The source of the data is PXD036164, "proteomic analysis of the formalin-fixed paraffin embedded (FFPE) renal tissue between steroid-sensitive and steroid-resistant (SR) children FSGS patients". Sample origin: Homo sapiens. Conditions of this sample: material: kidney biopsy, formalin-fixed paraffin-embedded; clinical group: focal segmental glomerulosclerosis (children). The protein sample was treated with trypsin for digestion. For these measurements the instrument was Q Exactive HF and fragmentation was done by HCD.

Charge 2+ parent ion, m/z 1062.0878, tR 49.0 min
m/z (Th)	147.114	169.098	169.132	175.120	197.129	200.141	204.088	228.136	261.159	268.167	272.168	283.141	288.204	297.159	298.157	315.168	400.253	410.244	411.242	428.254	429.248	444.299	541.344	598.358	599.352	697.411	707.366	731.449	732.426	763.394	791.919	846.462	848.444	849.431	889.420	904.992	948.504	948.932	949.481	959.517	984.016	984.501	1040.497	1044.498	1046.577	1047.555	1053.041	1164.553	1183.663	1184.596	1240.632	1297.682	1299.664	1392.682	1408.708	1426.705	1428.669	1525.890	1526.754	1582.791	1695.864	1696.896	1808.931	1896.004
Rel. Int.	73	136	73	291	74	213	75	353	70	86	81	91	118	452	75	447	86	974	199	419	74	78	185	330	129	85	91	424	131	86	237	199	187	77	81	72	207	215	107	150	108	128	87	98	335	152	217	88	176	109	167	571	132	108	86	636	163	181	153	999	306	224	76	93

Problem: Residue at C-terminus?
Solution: Arginine [R].

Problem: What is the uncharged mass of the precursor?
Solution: Result 2122.161 Da; calc: (m/z − 1.00728) × 2.

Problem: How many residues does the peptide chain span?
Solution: 21 amino acid residues.

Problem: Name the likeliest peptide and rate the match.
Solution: {"[+57.0215]-VASLIGVEGGHSIDSSLGVLR": 0.90}

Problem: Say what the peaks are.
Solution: 1582.79 -> y16, 410.24 -> b4-H2O, 1426.71 -> y14, 1297.68 -> y13, 297.16 -> b3-H2O, 315.17 -> b3, 731.45 -> y7, 428.25 -> b4, 228.14 -> b2, 1046.58 -> y10, 598.36 -> b6, 175.12 -> y1, 791.92 -> y16++, 200.14 -> a2, 948.50 -> y19++, 846.46 -> y8, 848.44 -> y17++, 541.34 -> b5, 1183.66 -> y11, 288.20 -> y2, 984.02 -> y20++, 1896.00 -> y19, 400.25 -> a4, 1408.71 -> y14-H2O, 763.39 -> y15++, 697.41 -> b7, 444.30 -> y4, 904.99 -> y18++

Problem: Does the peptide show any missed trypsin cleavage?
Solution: None.

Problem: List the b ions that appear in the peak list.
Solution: b2, b3, b4, b5, b6 and b7.